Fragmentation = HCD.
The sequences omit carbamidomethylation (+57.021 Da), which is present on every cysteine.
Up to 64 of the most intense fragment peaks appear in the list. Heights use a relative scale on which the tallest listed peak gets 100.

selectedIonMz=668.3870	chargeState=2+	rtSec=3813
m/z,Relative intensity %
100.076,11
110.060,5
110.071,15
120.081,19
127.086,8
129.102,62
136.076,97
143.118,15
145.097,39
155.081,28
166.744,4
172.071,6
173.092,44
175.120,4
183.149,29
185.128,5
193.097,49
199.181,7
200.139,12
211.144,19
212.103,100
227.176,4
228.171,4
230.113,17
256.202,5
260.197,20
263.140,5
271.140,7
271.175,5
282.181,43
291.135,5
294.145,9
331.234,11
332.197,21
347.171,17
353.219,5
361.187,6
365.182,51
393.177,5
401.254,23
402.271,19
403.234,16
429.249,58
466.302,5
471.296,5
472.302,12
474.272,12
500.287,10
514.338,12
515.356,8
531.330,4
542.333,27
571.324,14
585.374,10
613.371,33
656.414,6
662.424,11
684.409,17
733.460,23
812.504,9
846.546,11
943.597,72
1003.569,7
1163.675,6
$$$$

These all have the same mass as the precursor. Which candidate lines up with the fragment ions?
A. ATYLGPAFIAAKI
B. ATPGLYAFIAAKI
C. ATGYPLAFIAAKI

The answer is C. Ion matches (b and y): 8 for A, 8 for B and 13 for C.

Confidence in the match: 99%
Fragment matches:
imm F	120.081
imm Y	136.076
a2	145.097
b2-H2O	155.081
b2	173.092
int PL-CO	183.149
int LA	185.128
int AK	200.139
int PL	211.144
b3-H2O	212.103
b3	230.113
y2	260.197
int AAK	271.175
int PLA	282.181
y3	331.234
int LAF	332.197
a4	365.182
b4	393.177
y4	402.271
int AFIA	403.234
int PLAF	429.249
y9²⁺	472.302
y5	515.356
int PLAFI	542.333
int PLAFIA	613.371
y6	662.424
y7	733.460
y8	846.546
y9	943.597
y11	1163.675